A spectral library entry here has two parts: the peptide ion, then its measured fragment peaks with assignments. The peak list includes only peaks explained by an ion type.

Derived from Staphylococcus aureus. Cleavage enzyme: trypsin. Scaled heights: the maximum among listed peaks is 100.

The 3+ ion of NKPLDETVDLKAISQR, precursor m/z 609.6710
225.13/6 = b2-H2O
226.12/32 = b2-NH3
243.15/11 = b2
326.17/9 = internal PLD
390.21/10 = y3
408.26/7 = y7++
503.30/10 = y4
574.33/27 = y5
687.86/16 = y12++
702.42/16 = y6
744.40/15 = y13++
784.43/8 = y14-NH3++
792.93/100 = y14++
815.51/11 = y7
930.54/19 = y8
1029.60/10 = y9
1374.73/11 = y12
Conf.: 0.99

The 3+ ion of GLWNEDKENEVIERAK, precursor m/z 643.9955
143.12/64 = a2
159.09/100 = immonium W
171.11/21 = b2
200.14/33 = y2-H2O
201.12/14 = y2-NH3
374.25/9 = y3
503.29/23 = y4
608.34/10 = y10++
616.38/57 = y5
665.85/15 = y11++
715.45/23 = y6
721.37/9 = y12-H2O++
730.37/12 = y12++
730.88/14 = y12++ iso1
778.88/9 = y13-NH3++
787.39/43 = y13++
871.92/17 = y14-NH3++
880.43/48 = y14++
958.54/9 = y8
1086.49/12 = b9
1087.57/11 = y9
Conf.: 0.99

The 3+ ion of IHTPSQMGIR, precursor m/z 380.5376
84.04/57 = immonium Q-NH3
86.10/59 = immonium L/I
101.07/29 = immonium Q
104.05/46 = immonium M
110.07/21 = immonium H
143.12/10 = internal GI-CO
158.09/7 = y1-NH3
171.11/8 = internal GI
175.12/40 = y1
223.16/8 = a2
239.11/15 = internal HT
251.15/42 = b2
259.64/12 = b5-H2O++
288.20/8 = y2
345.22/100 = y3
352.20/45 = b3
476.27/67 = y4
518.27/18 = b5-H2O
587.30/32 = y5-NH3
604.32/8 = y5
646.33/11 = b6-H2O
664.34/9 = b6
Conf.: 0.99

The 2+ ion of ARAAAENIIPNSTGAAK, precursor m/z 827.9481
129.10/8 = y1-H2O
130.09/6 = y1-NH3
147.11/10 = y1
200.14/2 = y2-H2O
211.12/3 = b2-NH3
212.10/4 = internal PN
218.15/14 = y2
289.19/5 = y3
299.14/4 = internal PNS
346.21/11 = y4
447.26/7 = y5
528.24/5 = internal PNSTGA
534.29/7 = y6
570.30/6 = b6
684.35/7 = b7
727.38/4 = y8-H2O
728.36/4 = y8-NH3
745.38/65 = y8
769.43/7 = a8
797.43/18 = b8
818.94/8 = precursor-H2O++
819.44/14 = precursor-NH3++
858.47/8 = y9
882.52/21 = a9
910.51/100 = b9
1085.59/3 = y11
1121.60/4 = b11
1208.64/4 = b12
1309.69/4 = b13
1366.71/4 = b14
1409.75/5 = y15-H2O
1437.75/9 = b15
1480.79/3 = a16
1508.79/9 = b16
Conf.: 0.99